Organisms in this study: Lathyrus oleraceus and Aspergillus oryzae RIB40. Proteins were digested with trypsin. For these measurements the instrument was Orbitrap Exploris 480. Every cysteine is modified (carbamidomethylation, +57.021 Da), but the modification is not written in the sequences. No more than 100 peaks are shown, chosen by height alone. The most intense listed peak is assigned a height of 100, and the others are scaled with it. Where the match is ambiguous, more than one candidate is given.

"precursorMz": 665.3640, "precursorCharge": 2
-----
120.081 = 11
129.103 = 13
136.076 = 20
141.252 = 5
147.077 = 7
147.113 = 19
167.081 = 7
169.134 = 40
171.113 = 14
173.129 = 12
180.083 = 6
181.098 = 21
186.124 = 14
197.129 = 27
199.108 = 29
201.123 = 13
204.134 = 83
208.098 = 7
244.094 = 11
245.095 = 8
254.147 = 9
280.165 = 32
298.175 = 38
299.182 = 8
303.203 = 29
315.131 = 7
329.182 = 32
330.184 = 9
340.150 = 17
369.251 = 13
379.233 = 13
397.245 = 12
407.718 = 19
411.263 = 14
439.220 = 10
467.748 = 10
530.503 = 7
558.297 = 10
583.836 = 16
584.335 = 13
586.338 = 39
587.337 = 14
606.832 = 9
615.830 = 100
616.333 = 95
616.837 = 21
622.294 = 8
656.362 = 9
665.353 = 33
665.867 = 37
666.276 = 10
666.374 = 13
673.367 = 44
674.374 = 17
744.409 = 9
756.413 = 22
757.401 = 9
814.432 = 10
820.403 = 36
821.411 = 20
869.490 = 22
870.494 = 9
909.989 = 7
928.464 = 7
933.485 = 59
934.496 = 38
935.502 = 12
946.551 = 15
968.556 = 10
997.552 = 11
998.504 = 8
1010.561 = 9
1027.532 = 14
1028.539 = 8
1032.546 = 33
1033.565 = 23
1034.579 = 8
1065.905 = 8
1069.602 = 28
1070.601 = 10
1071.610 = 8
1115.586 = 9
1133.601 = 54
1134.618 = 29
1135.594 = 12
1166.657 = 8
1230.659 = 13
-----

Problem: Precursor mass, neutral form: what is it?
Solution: Computed: 1328.713 Da. Method: (m/z − 1.00728) × 2.

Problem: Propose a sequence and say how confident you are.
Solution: VPTVLM(ox)SPWVGK (very strong, 99%)

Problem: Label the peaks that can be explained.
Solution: 147.113 (y1), 204.134 (y2), 303.203 (y3), 586.338 (y5), 673.367 (y6), 820.403 (y7), 933.485 (y8), 1032.546 (y9), 1133.601 (y10), 1230.659 (y11), 615.830 (y11^2), 197.129 (b2), 298.175 (b3), 397.245 (b4), 744.409 (b7), 1027.532 (b9), 129.103 (y1-H2O), 186.124 (y2-H2O), 869.490 (y8-CH4SO), 968.556 (y9-CH4SO), 1069.602 (y10-CH4SO), 1115.586 (y10-H2O), 558.297 (y10-H2O^2), 1166.657 (y11-CH4SO), 583.836 (y11-CH4SO^2), 606.832 (y11-H2O^2), 280.165 (b3-H2O), 379.233 (b4-H2O), 169.134 (a2), 369.251 (a4), 656.362 (parent-H2O^2), 171.113 (internal PT-CO), 173.129 (internal TV-CO), 181.098 (internal PT-H2O), 199.108 (internal PT), 201.123 (internal TV), 411.263 (internal PTVL), 584.335 (y11-CH4SO^2+i), 587.337 (y5+i), 616.333 (y11^2+i), 616.837 (y11^2+2i), 674.374 (y6+i), 821.411 (y7+i), 870.494 (y8-CH4SO+i), 934.496 (y8+i), 935.502 (y8+2i), 1028.539 (b9+i), 1070.601 (y10-CH4SO+i), 1071.610 (y10-CH4SO+2i)

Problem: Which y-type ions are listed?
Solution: y1, y2, y3, y5, y6, y7, y8, y9, y10 and y11.

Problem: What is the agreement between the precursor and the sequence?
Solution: Using the theoretical m/z of 665.3654, one obtains an error of -2.1 ppm.

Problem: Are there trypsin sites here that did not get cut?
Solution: None present.

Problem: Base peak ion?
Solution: Peak m/z 615.830 -> y11^2: the last 11 residues (PTVLMSPWVGK), charge 2+.